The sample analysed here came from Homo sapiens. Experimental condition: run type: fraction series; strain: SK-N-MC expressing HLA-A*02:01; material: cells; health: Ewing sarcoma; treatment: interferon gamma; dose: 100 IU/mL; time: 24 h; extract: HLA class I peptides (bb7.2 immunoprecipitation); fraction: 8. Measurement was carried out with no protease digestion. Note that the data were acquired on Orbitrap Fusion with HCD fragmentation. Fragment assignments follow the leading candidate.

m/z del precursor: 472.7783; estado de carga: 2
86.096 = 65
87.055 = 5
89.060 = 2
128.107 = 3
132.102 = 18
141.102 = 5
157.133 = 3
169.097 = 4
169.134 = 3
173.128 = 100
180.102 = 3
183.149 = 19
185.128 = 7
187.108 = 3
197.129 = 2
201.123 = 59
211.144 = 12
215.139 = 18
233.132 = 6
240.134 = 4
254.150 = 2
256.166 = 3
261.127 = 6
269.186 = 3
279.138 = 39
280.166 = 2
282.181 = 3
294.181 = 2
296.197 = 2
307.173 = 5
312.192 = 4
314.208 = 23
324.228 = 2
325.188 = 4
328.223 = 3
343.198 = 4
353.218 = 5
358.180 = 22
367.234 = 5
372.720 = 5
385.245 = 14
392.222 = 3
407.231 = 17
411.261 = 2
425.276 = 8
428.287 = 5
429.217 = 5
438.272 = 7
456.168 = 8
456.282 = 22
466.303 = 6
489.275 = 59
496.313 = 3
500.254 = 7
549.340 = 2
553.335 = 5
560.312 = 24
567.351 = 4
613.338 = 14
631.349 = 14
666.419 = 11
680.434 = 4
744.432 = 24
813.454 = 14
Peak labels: 132.10 y1 +L | 279.14 y2 +M[Oxidation] | 392.22 y3 +I | 489.28 y4 +P | 560.31 y5 +A | 631.35 y6 +A | 744.43 y7 +L | 201.12 b2 +SL | 314.21 b3 +L | 385.25 b4 +A | 456.28 b5 +A | 553.34 b6 +P | 666.42 b7 +I | 813.45 b8 +M[Oxidation] | 215.14 y2-CH4SO | 261.13 y2-H2O | 328.22 y3-CH4SO | 425.28 y4-CH4SO | 496.31 y5-CH4SO | 567.35 y6-CH4SO | 680.43 y7-CH4SO | 296.20 b3-H2O | 367.23 b4-H2O | 438.27 b5-H2O | 173.13 a2 | 428.29 a5 | 141.10 internal AP-CO | 157.13 internal LA-CO | 169.10 internal AP | 183.15 internal PI-CO | 185.13 internal LA | 211.14 internal PI | 240.13 internal AAP | 256.17 internal LAA | 282.18 internal API | 353.22 internal LAAP | 358.18 internal PIM[Oxidation] | 429.22 internal APIM[Oxidation] | 86.10 immonium L/I
Sequence: SLLAAPIM[Oxidation]L - 0.99
Calculated monoisotopic mass: 943.5412 Da
Mass error: +0.9 ppm
Explained intensity: 85%
Bonds covered: 7 of 8
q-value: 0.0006
Protein: Inositol-3-phosphate synthase 1 (ISYNA1, Q9NPH2)
Organism: Homo sapiens
Neutral mass: 943.542 Da
Order not fixed by the main ion series: S1-L2